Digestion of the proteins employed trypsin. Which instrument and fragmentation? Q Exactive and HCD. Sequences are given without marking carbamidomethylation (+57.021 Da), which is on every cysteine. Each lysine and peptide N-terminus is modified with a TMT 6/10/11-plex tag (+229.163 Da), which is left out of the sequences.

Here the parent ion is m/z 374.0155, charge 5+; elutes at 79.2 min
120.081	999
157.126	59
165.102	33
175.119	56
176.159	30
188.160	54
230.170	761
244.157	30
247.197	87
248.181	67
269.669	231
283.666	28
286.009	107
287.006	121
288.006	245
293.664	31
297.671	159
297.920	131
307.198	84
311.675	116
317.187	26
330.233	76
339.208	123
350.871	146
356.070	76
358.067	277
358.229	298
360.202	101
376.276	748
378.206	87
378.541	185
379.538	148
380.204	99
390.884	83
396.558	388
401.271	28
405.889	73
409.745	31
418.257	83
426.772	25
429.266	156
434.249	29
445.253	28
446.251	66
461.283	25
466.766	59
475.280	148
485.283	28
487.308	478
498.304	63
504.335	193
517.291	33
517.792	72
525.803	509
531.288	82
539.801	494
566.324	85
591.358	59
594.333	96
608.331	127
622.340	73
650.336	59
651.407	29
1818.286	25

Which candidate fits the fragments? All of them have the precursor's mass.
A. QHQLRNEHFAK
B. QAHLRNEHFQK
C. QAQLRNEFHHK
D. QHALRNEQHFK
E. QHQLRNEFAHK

Candidate B.

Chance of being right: 99%
Fragment matches:
120.081 imm(F)
230.170 whole tag
244.157 y2-NH3++
283.666 b3++
317.187 b6+++
330.233 a1+
358.229 b1+
360.202 b7+++
376.276 y1+
396.558 y7+++
401.271 a2+
405.889 b8+++
409.745 b5-NH3++
418.257 b5++
429.266 b2+
434.249 y8+++
466.766 b6-NH3++
475.280 b6++
487.308 y2-NH3+
504.335 y2+
531.288 b7-NH3++
539.801 b7++
566.324 b3+
594.333 y7++
608.331 b8++
651.407 y3+